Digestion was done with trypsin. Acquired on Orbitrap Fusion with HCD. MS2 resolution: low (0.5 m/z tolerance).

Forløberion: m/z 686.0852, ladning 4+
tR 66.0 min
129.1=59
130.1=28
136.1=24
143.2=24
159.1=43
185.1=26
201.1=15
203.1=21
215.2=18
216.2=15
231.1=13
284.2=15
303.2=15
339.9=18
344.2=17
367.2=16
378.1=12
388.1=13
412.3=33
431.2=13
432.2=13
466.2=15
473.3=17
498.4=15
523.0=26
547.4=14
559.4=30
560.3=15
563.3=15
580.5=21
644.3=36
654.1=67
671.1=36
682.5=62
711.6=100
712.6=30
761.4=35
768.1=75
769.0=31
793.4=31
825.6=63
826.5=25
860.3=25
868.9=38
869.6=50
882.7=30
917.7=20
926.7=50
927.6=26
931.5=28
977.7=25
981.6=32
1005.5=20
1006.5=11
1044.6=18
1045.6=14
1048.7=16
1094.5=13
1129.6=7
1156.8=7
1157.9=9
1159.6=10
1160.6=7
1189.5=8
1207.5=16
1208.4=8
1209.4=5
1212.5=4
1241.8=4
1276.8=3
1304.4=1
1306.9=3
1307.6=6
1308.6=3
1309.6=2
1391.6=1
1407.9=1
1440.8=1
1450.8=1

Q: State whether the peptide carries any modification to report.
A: No reportable modification.

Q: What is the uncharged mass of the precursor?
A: Applying (m/z − 1.00728) × 4 yields 2740.312 Da.

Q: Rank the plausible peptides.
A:
#1 KSPVFSDEDSDLDFDIGKLEQQTK (prob. 0.99)

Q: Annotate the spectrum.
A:
931.5  y8
466.2  y8 2+
1044.6  y9 +I
523.0  y9 2+
1159.6  y10 +D
580.5  y10 2+
1306.9  y11 +F
654.1  y11 2+
711.6  y12 2+ +D
768.1  y13 2+ +L
825.6  y14 2+ +D
868.9  y15 2+ +S
926.7  y16 2+ +D
1048.7  y18 2+ +DE
412.3  b4
559.4  b5 +F
761.4  b7 +SD
1005.5  b9 +ED
1207.5  b11 +SD
129.1  y1-H2O
231.1  y2-NH3
917.7  y16-H2O 2+
1156.8  y20-H2O 2+
1189.5  b11-H2O
1006.5  b9 isotope
1045.6  y9 isotope
1160.6  y10 isotope
1208.4  b11 isotope